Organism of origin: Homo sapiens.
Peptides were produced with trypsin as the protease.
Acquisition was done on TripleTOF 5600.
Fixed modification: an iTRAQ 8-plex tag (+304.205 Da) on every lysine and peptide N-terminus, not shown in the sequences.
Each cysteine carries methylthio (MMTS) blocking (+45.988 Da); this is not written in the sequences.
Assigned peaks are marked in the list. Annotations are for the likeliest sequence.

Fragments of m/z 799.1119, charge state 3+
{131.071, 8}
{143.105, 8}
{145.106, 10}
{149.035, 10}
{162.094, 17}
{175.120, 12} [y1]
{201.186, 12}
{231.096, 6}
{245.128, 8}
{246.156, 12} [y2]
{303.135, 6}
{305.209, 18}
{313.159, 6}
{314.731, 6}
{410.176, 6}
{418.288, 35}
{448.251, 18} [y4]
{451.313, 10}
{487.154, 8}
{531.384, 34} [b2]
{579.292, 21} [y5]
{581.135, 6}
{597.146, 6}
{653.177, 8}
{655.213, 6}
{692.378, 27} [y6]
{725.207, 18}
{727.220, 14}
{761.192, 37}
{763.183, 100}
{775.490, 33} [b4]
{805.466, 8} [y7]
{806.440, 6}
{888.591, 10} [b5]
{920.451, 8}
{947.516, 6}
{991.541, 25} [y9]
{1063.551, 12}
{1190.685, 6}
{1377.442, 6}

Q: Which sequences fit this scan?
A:
1) ILPFLSTEQAADILMTTAR: confident

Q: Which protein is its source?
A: Protein PAT1 homolog 1 (PATL1, Q86TB9), residues 600 to 618.

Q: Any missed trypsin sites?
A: No missed cleavages.